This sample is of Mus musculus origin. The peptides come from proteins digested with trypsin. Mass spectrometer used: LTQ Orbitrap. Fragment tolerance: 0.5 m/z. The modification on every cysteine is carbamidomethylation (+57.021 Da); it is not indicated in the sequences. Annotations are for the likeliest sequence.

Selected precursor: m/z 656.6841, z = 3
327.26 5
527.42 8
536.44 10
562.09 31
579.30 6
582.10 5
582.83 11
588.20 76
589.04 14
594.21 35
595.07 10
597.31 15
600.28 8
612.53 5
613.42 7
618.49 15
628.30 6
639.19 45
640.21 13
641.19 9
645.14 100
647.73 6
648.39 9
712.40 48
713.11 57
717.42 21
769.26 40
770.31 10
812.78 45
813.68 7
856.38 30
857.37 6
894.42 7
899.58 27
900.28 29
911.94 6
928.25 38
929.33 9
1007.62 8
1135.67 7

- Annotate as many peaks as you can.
  y9²⁺ (562.09) | y10²⁺ (618.49) | y12²⁺ (712.40) | y13²⁺ (769.26) | y14²⁺ (812.78) | y15²⁺ (856.38) | y16²⁺ (899.58) | y16³⁺ (600.28) | y17²⁺ (928.25) | b17²⁺ (911.94) | y8-H2O (1007.62) | b4-H2O (327.26) | b6-H2O (527.42) | b7-H2O (628.30)

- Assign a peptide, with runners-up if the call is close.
  1. LGSSSLTSIPEEVREHVK [99%]